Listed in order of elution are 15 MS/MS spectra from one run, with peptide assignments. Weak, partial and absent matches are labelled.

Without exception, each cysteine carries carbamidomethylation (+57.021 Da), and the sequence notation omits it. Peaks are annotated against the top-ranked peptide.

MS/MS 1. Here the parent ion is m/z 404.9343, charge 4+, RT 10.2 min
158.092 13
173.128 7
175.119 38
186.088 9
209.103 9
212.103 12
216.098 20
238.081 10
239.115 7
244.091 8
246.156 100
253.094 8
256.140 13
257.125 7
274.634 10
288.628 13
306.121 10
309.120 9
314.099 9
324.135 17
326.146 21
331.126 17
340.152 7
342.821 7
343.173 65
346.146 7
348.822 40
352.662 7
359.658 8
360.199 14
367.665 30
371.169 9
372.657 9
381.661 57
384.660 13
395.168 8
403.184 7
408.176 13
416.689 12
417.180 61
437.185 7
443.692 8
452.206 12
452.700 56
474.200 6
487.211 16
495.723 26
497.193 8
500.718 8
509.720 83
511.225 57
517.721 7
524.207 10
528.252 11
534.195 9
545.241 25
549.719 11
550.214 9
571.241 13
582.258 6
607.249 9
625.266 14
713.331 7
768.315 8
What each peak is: y(1) (175.119), y(2) (246.156), y(3) (343.173), y(5) (528.252), y(7) (713.331), b(3) (324.135), b(4) (395.168), b(5) (524.207), b(6) (625.266), b(7)^2 (381.661), b(8)^2 (417.180), b(9)^2 (452.700), b(10)^2 (509.720), b(10)^3 (340.152), b(11)^2 (545.241), y(1)-NH3 (158.092), y(3)-NH3 (326.146), y(5)-NH3 (511.225), y(6)-NH3 (582.258), b(3)-H2O (306.121), b(6)-H2O (607.249), b(7)-H2O^2 (372.657), b(8)-H2O^2 (408.176), b(9)-H2O^2 (443.692), b(10)-H2O^2 (500.718), internal AN (186.088), internal HA (209.103), internal TH (239.115), internal DH (253.094), internal AAN (257.125), internal ANAN (371.169)
Sequence: ADHAETHAANANAN[-17.0265]AR
Estimated probability: 55%
Also possible: ADHAETHAANAN[-17.0265]ANAR (15%)
The peaks do not settle the modification site.

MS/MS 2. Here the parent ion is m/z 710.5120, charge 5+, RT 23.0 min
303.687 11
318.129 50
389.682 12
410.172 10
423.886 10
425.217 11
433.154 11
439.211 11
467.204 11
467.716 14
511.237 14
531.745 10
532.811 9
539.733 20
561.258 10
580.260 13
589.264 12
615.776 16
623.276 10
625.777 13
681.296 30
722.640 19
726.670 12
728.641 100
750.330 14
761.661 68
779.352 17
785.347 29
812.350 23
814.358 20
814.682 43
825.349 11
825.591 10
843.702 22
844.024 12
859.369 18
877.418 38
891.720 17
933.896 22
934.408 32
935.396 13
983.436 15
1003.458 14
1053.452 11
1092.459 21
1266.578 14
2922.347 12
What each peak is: y(3) (318.129), y(4) (433.154), y(5) (561.258), y(7) (812.350), y(9)^2 (539.733), y(11)^2 (625.777), y(16)^2 (859.369), y(21)^2 (1092.459), y(21)^3 (728.641), y(22)^3 (761.661), y(23)^3 (785.347), y(24)^3 (814.358), b(7) (681.296), b(8)^2 (389.682), b(9) (877.418), b(9)^2 (439.211), b(10)^2 (467.716), b(11)^2 (511.237), b(14) (1266.578), b(11)-H2O (1003.458), b(13)-H2O^2 (589.264)
Sequence: DVANHSGPVGSSSAVGGNTHHGSADATHEHNKDPDS
Estimated probability: 90%
From protein: Uncharacterized protein (RvY_00942-1, A0A1D1UEJ7)
Cleavage: one end was not made by the enzyme

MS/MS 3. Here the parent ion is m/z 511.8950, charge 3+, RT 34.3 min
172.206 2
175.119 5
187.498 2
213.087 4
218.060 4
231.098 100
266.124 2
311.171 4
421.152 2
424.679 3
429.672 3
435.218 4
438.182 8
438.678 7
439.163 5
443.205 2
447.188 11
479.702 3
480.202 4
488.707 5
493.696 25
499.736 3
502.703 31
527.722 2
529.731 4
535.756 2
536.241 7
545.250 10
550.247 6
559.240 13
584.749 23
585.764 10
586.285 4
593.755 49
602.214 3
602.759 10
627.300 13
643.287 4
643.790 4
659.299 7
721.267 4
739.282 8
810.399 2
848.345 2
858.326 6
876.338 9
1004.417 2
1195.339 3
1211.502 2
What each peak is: y(2) (231.098), b(4) (439.163), b(5) (602.214), b(6) (739.282), b(7) (876.338), b(7)^2 (438.678), b(8) (1004.417), b(8)^2 (502.703), b(9)^2 (559.240), b(10)^2 (602.759), y(2)-H2O (213.087), b(4)-H2O (421.152), b(6)-H2O (721.267), b(7)-H2O (858.326), b(7)-H2O^2 (429.672), b(8)-H2O^2 (493.696), b(9)-H2O^2 (550.247), b(10)-H2O^2 (593.755), b(11)-H2O^2 (643.287), b(11)-NH3^2 (643.790), a(7) (848.345), internal HQ (266.124)
Sequence: EGDHYHHQISVPD
Estimated probability: 99%
From protein: Secretory-abundant heat soluble protein 1 (SAHS1, J7MFT5)
Cleavage: one end was not made by the enzyme

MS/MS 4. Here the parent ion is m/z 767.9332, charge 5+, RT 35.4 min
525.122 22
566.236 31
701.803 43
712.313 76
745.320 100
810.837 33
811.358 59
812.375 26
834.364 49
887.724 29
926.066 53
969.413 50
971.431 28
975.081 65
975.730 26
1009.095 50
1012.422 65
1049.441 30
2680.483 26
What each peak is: y(8) (834.364), y(9) (971.431), y(13)^2 (701.803), y(14)^2 (745.320), y(15)^2 (810.837), y(20)^2 (1012.422), y(27)^3 (887.724), y(28)^3 (926.066), y(29)^3 (975.081), b(6) (712.313), b(5)-H2O (566.236)
Sequence: MHTDVQVTM[+15.9949]DTAAGHTVSGGTTMSSSEQHSSSHSSSR as its M+1 isotope
Estimated probability: 85%
From protein: CAHS12 (RvY_13011-1, A0A1D1VNN8)

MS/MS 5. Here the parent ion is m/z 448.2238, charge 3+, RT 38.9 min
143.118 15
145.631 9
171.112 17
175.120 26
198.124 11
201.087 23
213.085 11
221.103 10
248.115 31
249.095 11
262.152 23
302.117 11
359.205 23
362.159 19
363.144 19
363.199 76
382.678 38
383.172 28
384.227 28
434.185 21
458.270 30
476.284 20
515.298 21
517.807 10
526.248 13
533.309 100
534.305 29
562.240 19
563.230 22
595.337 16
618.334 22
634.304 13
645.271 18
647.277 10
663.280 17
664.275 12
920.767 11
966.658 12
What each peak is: y(1) (175.120), y(2) (262.152), y(3) (363.199), y(4) (476.284), y(5) (533.309), b(6) (663.280), b(8)^2 (434.185), y(4)-H2O (458.270), y(5)-H2O (515.298), b(2)-H2O (248.115), b(2)-NH3 (249.095), b(3)-H2O (362.159), b(3)-NH3 (363.144), b(5)-H2O (562.240), b(5)-NH3 (563.230), b(6)-H2O (645.271), internal GI-CO (143.118), internal GI (171.112), internal AE (201.087)
Sequence: QHNAET[-18.0106]FGITSR
Estimated probability: 55%
Also possible: QHNAE[-18.0106]TFGITSR (30%)
The peaks do not settle the modification site.
From protein: Uncharacterized protein (RvY_07849, A0A1D1V3N4)

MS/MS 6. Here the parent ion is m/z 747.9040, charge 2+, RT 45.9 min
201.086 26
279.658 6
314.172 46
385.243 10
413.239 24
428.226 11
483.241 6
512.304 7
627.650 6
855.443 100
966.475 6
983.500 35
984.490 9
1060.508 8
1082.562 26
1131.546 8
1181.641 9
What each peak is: y(9) (855.443), y(9)^2 (428.226), y(10) (983.500), y(11) (1082.562), y(12) (1181.641), b(2) (201.086), b(3) (314.172), b(4) (413.239), b(5) (512.304), y(10)-NH3 (966.475), a(4) (385.243)
Sequence: AEIVVQPAGQAQAGR
Estimated probability: 90%
From protein: Chitin-binding type-2 domain-containing protein (RvY_07189-1, A0A1D1V9R7)
Cleavage: one end was not made by the enzyme

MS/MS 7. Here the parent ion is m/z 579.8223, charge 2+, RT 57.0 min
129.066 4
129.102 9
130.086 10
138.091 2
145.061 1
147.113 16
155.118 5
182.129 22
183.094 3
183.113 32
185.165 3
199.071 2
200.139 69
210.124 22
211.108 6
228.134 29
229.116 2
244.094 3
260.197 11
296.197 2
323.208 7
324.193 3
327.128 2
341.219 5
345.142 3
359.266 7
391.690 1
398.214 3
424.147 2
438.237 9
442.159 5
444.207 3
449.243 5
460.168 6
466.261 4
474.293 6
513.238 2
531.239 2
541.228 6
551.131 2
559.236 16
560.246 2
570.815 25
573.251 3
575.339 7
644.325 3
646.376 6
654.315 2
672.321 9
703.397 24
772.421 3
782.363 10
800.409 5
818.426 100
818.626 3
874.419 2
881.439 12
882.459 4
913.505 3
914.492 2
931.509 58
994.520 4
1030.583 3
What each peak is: y(1) (147.113), y(2) (260.197), y(3) (359.266), y(4) (474.293), y(5) (575.339), y(6) (646.376), y(7) (703.397), y(8) (818.426), y(9) (931.509), y(9)^2 (466.261), y(10) (1030.583), b(2) (228.134), b(3) (341.219), y(1)-H2O (129.102), y(1)-NH3 (130.086), y(8)-H2O (800.409), y(9)-H2O (913.505), y(9)-NH3 (914.492), b(2)-H2O (210.124), b(2)-NH3 (211.108), b(3)-H2O (323.208), b(3)-NH3 (324.193), b(4)-H2O (438.237), b(8)-H2O (782.363), b(9)-H2O (881.439), b(10)-H2O (994.520), a(2) (200.139), prec-H2O^2 (570.815), internal GA (129.066), internal IN[+0.9840] (229.116), internal N[+0.9840]GA (244.094), internal N[+0.9840]GAT (345.142)
Sequence: QVIN[+0.9840]GATDVIK
Estimated probability: 99%
From protein: L-lactate dehydrogenase (RvY_10496-1, A0A1D1VKQ3)

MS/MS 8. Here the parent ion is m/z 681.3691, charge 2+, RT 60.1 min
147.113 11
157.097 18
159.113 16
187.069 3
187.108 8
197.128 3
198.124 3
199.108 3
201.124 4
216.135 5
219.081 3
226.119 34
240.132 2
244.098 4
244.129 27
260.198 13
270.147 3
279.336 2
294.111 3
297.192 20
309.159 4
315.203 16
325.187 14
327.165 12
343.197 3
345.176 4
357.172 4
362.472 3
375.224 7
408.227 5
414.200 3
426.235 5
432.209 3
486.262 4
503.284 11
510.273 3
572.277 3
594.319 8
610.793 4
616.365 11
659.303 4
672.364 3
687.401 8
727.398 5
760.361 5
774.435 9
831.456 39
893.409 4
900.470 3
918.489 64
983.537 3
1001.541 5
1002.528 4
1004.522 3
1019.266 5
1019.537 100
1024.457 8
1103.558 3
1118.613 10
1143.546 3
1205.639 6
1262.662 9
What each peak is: y(1) (147.113), y(2) (260.198), y(3) (375.224), y(4) (503.284), y(5) (616.365), y(6) (687.401), y(7) (774.435), y(8) (831.456), y(9) (918.489), y(10) (1019.537), y(10)^2 (510.273), y(11) (1118.613), y(12) (1205.639), y(13) (1262.662), b(2) (157.097), b(3) (244.129), b(4) (343.197), y(9)-H2O (900.470), y(12)-H2O^2 (594.319), b(3)-H2O (226.119), b(4)-H2O (325.187), b(5)-H2O (426.235), a(3) (216.135), a(4) (315.203), prec-H2O^2 (672.364), internal SV-CO (159.113), internal SV (187.108), internal VT (201.124), internal GSVT (345.176)
Sequence: VGSVTSGSALQDLK
Estimated probability: 99%
From protein: Uncharacterized protein (RvY_04858-1, A0A1D1UT19)
Cleavage: one end was not made by the enzyme

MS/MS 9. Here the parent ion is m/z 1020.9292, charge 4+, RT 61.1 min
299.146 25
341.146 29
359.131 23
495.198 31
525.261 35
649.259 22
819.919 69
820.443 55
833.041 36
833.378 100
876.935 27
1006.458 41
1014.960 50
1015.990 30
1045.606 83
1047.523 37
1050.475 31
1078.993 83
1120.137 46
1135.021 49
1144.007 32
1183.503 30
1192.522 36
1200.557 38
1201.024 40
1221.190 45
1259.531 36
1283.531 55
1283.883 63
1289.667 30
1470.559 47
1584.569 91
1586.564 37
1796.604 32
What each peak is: y(5) (525.261), y(8) (820.443), y(10) (1045.606), y(12) (1289.667), y(16)^2 (876.935), y(18)^2 (1014.960), y(19)^2 (1050.475), y(20)^2 (1078.993), y(22)^2 (1200.557), y(23)^3 (833.041), b(13) (1470.559), b(14) (1584.569), b(34)^3 (1259.531), y(18)-NH3^2 (1006.458), internal PDQ (341.146), y(23)^3 M+1 (833.378)
Sequence: AYAN[+0.9840]STDMNRDDDNPDQGAEM[+15.9949]DGQYDEPKPVVYGSAK
Estimated probability: 30%
Also possible: AYANSTDMN[+0.9840]RDDDNPDQGAEM[+15.9949]DGQYDEPKPVVYGSAK (30%); AYANSTDMNRDDDN[+0.9840]PDQGAEM[+15.9949]DGQYDEPKPVVYGSAK (15%); AYANSTDMNRDDDNPDQ[+0.9840]GAEM[+15.9949]DGQYDEPKPVVYGSAK (5%)
The peaks do not settle the modification site.

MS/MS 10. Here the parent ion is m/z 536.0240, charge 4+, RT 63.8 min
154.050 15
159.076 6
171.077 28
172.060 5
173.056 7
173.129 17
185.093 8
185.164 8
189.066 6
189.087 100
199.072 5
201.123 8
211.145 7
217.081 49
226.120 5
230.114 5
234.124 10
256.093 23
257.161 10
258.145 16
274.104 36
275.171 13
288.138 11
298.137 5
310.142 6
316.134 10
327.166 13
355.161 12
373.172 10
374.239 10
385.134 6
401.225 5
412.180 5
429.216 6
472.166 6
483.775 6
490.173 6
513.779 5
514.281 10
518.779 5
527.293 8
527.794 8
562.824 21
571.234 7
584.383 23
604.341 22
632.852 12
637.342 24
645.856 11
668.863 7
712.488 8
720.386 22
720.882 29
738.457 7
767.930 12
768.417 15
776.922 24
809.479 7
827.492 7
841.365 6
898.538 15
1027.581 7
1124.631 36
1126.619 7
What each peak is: y(2) (275.171), y(3) (374.239), y(5) (584.383), y(7) (827.492), y(8) (898.538), y(9) (1027.581), y(10) (1124.631), y(10)^2 (562.824), y(11)^2 (604.341), y(13)^2 (720.386), y(14)^2 (776.922), b(2) (217.081), b(3) (274.104), b(5) (490.173), y(2)-H2O (257.161), y(2)-NH3 (258.145), y(7)-H2O (809.479), y(12)-H2O^2 (645.856), y(14)-H2O^2 (767.930), y(14)-NH3^2 (768.417), b(2)-H2O (199.072), b(3)-H2O (256.093), b(5)-H2O (472.166), b(6)-H2O (571.234), a(2) (189.087), internal GD (173.056), internal TV-CO (173.129), internal TT[-18.0106] (185.093), internal TV (201.123), internal PI (211.145), internal PEA (298.137), internal T[-18.0106]PE (310.142), internal MTT[-18.0106] (316.134), internal GDTV (373.172), internal LMTT[-18.0106] (429.216), y(13)^2 M+1 (720.882)
Sequence: SEGDTVLMTT[-18.0106]PEADKPIVQK
Estimated probability: 85%
Also possible: SEGDTVLMT[-18.0106]TPEADKPIVQK (5%)
The peaks do not settle the modification site.
From protein: Vitellogenin (RvY_01073-1, A0A1D1UL42)

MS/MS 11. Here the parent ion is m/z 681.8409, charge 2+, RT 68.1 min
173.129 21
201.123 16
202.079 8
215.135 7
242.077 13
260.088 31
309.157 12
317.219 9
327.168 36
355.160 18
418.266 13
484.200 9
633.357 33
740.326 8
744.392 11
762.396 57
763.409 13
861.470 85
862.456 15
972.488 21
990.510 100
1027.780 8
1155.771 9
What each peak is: y(3) (317.219), y(4) (418.266), y(6) (633.357), y(7) (762.396), y(8) (861.470), y(9) (990.510), b(3) (260.088), y(7)-H2O (744.392), b(3)-H2O (242.077), b(4)-H2O (355.160), b(5)-H2O (484.200), internal SI-CO (173.129), internal SI (201.123)
Sequence: GDSIEVESQTGIK
Estimated probability: 99%
From protein: Vitellogenin domain-containing protein (RvY_01091-1, A0A1D1UL60)
Cleavage: one end was not made by the enzyme

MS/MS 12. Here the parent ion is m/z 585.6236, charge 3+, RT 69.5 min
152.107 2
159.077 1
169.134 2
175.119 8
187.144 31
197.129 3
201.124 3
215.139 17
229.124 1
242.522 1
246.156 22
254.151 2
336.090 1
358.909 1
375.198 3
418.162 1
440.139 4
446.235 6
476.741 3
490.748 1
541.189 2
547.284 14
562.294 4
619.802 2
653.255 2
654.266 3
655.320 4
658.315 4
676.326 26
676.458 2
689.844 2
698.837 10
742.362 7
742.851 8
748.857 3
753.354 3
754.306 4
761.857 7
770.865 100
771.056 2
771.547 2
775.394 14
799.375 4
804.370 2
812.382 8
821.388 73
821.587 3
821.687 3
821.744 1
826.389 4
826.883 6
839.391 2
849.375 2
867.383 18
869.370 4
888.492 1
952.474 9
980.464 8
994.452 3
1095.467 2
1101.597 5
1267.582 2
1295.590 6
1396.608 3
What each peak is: y(1) (175.119), y(2) (246.156), y(3) (375.198), y(4) (446.235), y(5) (547.284), y(6) (676.326), y(7) (775.394), y(10) (1101.597), y(11)^2 (619.802), y(12)^2 (655.320), y(13)^2 (698.837), y(15)^2 (770.865), y(16)^2 (821.388), b(2) (215.139), b(7) (654.266), b(9) (867.383), b(10) (980.464), y(6)-H2O (658.315), y(15)-H2O^2 (761.857), y(16)-H2O^2 (812.382), b(2)-H2O (197.129), b(3)-H2O (254.151), b(9)-H2O (849.375), a(2) (187.144), a(9) (839.391), a(10) (952.474), internal TG (159.077)
Sequence: ITGSSADVNIVETAEAR with a sodium ion in place of a proton (+21.982 Da) (unlocalised)
Estimated probability: 90%
From protein: CAHS12 (RvY_13011-1, A0A1D1VNN8)

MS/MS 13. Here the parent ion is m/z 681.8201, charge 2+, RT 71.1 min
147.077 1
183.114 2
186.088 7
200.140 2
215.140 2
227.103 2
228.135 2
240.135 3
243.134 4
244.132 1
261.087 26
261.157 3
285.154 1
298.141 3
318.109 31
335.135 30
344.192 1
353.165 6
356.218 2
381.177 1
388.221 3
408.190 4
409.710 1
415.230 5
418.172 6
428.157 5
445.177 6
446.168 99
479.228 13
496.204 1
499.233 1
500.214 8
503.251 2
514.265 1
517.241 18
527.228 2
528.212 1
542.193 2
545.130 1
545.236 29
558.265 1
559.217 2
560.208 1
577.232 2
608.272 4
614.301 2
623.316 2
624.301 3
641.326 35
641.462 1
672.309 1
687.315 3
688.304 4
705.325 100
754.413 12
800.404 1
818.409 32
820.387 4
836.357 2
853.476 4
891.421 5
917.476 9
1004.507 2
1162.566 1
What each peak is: y(2) (261.157), y(3) (408.190), y(4) (479.228), y(5) (608.272), y(6) (705.325), y(6)^2 (353.165), y(7) (818.409), y(7)^2 (409.710), y(8) (917.476), b(2) (261.087), b(3) (318.109), b(4) (446.168), b(5) (545.236), y(2)-NH3 (244.132), y(3)-CH4SO (344.192), y(4)-CH4SO (415.230), y(6)-CH4SO (641.326), y(6)-H2O (687.315), y(6)-NH3 (688.304), y(7)-CH4SO (754.413), y(7)-H2O (800.404), y(8)-CH4SO (853.476), y(9)-H2O^2 (514.265), b(4)-H2O (428.157), b(5)-H2O (527.228), b(5)-NH3 (528.212), a(4) (418.172), a(5) (517.241), internal GQ (186.088), internal QV-CO (200.140), internal PE (227.103), internal QV (228.135), internal GQV (285.154), internal PEA (298.141), internal PEAM[+15.9949] (445.177), internal PEAM[+15.9949]N (559.217)
Sequence: YN[-17.0265]GQVLPEAM[+15.9949]NK
Estimated probability: 60%
Also possible: YNGQ[-17.0265]VLPEAM[+15.9949]NK (15%)
The peaks do not settle the modification site.

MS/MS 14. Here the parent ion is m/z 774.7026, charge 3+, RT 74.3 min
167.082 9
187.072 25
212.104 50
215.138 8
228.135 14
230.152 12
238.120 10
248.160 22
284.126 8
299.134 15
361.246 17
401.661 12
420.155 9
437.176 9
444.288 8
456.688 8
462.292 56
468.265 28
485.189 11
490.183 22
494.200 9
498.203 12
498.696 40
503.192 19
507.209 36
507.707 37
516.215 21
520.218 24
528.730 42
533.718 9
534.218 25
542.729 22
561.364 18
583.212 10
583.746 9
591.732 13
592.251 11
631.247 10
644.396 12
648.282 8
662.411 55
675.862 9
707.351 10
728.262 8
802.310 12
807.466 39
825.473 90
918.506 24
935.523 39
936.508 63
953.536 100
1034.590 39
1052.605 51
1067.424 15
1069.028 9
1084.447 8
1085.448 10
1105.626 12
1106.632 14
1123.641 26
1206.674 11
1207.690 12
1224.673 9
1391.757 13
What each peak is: no assignments
Sequence: unidentified

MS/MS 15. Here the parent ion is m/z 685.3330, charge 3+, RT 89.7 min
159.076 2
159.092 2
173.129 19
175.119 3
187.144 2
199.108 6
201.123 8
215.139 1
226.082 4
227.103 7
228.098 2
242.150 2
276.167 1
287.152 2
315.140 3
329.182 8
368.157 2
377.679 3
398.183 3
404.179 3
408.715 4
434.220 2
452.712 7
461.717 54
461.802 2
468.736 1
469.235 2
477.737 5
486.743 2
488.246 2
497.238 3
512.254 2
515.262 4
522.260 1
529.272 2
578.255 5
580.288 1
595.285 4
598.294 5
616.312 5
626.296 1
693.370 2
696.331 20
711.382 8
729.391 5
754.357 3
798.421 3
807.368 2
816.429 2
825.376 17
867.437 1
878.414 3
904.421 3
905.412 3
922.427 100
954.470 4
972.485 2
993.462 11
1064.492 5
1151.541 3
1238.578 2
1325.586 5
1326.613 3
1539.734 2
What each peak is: y(1) (175.119), y(2) (276.167), y(4) (595.285), y(5) (696.331), y(6) (825.376), y(7) (922.427), y(7)^2 (461.717), y(8) (993.462), y(8)^2 (497.238), y(9) (1064.492), y(10) (1151.541), y(11) (1238.578), y(12) (1325.586), y(14) (1539.734), b(2) (201.123), b(3) (329.182), b(4) (515.262), b(5) (616.312), b(6) (729.391), b(7) (816.429), y(4)-NH3 (578.255), y(6)-H2O (807.368), y(6)-H2O^2 (404.179), y(7)-H2O (904.421), y(7)-NH3 (905.412), y(7)-H2O^2 (452.712), b(5)-H2O (598.294), b(6)-H2O (711.382), b(7)-H2O (798.421), b(9)-H2O (972.485), a(2) (173.129), internal SA (159.076), internal TI-CO (187.144), internal PE-CO (199.108), internal TI (215.139), internal PE (227.103), internal LQ (242.150), imm(W) (159.092)
Sequence: SLQWTISSSAAPETW[+31.9898]TTR
Estimated probability: 90%
From protein: Vitellogenin (RvY_01073-1, A0A1D1UL42)

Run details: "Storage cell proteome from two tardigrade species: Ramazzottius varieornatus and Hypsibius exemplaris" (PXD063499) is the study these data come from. Species listed for the study: Ramazzottius varieornatus and Hypsibius exemplaris. Conditions of this sample: material: storage cells; treatment: starved 48 h. The proteins underwent trypsin digestion. The peptide ions were fragmented by HCD; the mass spectrometer was Orbitrap Exploris 480.